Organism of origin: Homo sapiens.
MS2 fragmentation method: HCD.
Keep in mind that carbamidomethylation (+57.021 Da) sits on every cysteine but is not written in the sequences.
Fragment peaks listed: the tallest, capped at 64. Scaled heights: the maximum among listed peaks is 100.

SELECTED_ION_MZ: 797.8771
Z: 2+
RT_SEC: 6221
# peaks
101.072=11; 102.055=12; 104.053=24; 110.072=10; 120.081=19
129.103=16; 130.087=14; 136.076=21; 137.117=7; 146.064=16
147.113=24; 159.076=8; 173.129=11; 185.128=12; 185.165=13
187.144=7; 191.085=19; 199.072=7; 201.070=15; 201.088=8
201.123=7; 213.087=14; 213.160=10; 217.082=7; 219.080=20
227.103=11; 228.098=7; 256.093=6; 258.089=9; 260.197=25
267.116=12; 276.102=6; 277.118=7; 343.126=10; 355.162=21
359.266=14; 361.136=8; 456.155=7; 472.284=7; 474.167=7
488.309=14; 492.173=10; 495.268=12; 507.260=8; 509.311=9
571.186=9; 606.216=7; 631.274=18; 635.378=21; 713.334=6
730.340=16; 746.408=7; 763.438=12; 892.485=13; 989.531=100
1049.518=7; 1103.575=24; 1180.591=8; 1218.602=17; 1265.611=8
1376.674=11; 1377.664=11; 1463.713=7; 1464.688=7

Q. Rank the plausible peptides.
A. MSGTDNPEQFEVLK
Estimated confidence: very high
Not ruled out: none

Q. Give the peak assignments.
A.
| m/z | ion |
|---|---|
| 989.531 | y8 |
| 260.197 | y2 |
| 1103.575 | y9 |
| 104.053 | immonium M |
| 147.113 | y1 |
| 635.378 | y5 |
| 355.162 | int. PEQ |
| 219.080 | b2 |
| 120.081 | immonium F |
| 191.085 | a2 |
| 631.274 | int. PEQFE |
| 1218.602 | y10 |
| 730.340 | int. PEQFEV |
| 129.103 | y1-H2O |
| 201.070 | b2-H2O |
| 130.087 | y1-NH3 |
| 488.309 | y4 |
| 359.266 | y3 |
| 892.485 | y7 |
| 185.165 | int. VL-CO |
| 763.438 | y6 |
| 495.268 | y8^2 |
| 102.055 | immonium E |
| 227.103 | int. PE |
| 101.072 | immonium Q |
| 1376.674 | y12 |
| 492.173 | b5 |
| 213.160 | int. VL |
| 258.089 | b3-H2O |
| 159.076 | int. GT |
| 361.136 | int. SGTD |
| 199.072 | int. TD-H2O |
| 1463.713 | y13 |
| 217.082 | int. TD |
| 277.118 | int. FE |
| 606.216 | b6 |
| 474.167 | b5-H2O |
| 746.408 | y6-NH3 |
| 276.102 | b3 |

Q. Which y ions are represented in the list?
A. y1, y2, y3, y4, y5, y6, y7, y8, y9, y10, y12 and y13.

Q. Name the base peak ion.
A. The peak at m/z 989.531 is assigned to y8, which represents the last 8 residues (PEQFEVLK), charge 1+.

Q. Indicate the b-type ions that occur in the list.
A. b2, b3, b5 and b6.